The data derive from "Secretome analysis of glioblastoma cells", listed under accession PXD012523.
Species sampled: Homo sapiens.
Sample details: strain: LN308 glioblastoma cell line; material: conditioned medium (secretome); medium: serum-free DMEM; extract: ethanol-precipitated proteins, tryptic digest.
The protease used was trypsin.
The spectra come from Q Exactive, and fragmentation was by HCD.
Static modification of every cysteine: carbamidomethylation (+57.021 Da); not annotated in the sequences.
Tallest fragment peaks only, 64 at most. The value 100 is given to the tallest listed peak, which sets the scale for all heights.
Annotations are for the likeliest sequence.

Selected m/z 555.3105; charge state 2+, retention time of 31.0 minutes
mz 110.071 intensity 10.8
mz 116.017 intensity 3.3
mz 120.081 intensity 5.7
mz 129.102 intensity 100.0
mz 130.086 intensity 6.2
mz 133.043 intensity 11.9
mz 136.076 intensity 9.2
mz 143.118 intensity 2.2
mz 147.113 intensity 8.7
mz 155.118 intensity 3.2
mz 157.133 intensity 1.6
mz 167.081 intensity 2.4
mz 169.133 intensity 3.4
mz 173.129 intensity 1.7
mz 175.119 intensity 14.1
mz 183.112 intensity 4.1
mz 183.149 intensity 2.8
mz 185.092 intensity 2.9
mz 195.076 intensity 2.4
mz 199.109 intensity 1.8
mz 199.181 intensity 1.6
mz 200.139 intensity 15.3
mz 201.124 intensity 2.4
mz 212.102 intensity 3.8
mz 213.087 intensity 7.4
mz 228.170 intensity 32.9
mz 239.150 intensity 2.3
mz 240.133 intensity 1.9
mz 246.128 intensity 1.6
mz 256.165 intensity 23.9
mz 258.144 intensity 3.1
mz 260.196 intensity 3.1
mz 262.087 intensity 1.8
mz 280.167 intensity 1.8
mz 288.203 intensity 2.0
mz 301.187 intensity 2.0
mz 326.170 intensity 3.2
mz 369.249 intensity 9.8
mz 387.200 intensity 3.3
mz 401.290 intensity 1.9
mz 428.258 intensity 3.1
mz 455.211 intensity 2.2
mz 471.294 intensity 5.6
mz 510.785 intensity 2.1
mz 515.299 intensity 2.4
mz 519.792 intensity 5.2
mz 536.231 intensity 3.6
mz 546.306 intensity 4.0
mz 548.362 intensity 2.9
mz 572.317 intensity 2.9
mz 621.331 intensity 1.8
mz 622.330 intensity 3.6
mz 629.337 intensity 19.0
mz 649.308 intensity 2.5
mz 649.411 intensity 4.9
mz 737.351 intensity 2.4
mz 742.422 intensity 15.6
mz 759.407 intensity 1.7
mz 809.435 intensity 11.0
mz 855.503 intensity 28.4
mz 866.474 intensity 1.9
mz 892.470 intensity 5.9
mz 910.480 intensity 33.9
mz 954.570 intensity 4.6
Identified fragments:
- imm F, 120.081
- imm C(cam), 133.043
- y1, 175.119
- b2-NH3, 183.112
- b2, 200.139
- y2, 288.203
- b3, 301.187
- y3, 401.290
- y8-H2O++, 510.785
- y8++, 519.792
- precursor-H2O++, 546.306
- y6, 809.435
- y7-H2O, 892.470
- y7, 910.480
Matches:
1. AKTCTFILR - confident, 99%
Elemental formula: C49H84N14O13S
Calculated mass: 1108.6063 Da
Error: +0.1 ppm
Intensity explained: 24%
Cleavages seen: 6 of 8
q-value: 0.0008
Neutral mass: 1108.606 Da